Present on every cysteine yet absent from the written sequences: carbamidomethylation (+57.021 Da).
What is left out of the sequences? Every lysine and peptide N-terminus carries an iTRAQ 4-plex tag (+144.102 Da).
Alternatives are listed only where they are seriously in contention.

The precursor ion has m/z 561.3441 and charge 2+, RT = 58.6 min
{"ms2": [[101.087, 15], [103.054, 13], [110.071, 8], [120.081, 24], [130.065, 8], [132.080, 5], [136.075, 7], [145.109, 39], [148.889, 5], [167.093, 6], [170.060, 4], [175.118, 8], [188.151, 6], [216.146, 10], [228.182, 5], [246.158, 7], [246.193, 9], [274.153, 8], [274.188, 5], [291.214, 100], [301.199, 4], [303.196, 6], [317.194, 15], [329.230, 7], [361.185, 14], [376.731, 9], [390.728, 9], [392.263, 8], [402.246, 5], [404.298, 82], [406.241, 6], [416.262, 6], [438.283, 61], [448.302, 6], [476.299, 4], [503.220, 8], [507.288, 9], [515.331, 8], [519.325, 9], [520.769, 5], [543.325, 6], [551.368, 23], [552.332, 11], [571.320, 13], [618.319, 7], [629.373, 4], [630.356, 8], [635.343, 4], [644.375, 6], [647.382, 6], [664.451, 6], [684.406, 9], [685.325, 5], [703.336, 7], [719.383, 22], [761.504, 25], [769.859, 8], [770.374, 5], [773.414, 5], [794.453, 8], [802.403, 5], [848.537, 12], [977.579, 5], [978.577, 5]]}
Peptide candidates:
1) ESPLLFK 99%
Mods: only the fixed ones
Monoisotopic mass: 1120.6736 Da
Intensity explained: 45%
Taxon: Homo sapiens
Observed mass: 1120.674 Da
Marked peaks: 291.214 y1, 438.283 y2, 145.109 cleaved tag, 761.504 y5, 120.081 imm F, 551.368 y3, 361.185 b2, 571.320 b4, 848.537 y6, 684.406 b5, 274.153 b1, 246.158 a1, 664.451 y4, 543.325 a4, 416.262 y6-17^2, 274.188 y1-17

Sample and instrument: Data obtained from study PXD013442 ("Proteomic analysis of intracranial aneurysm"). The specimen is from Homo sapiens. The sample: material: brain vessel tissue; groups in itraq mix: control and three intracranial aneurysm subgroups (pooled). For digestion, trypsin was used. Fragment spectra were generated by HCD and measured on LTQ Orbitrap.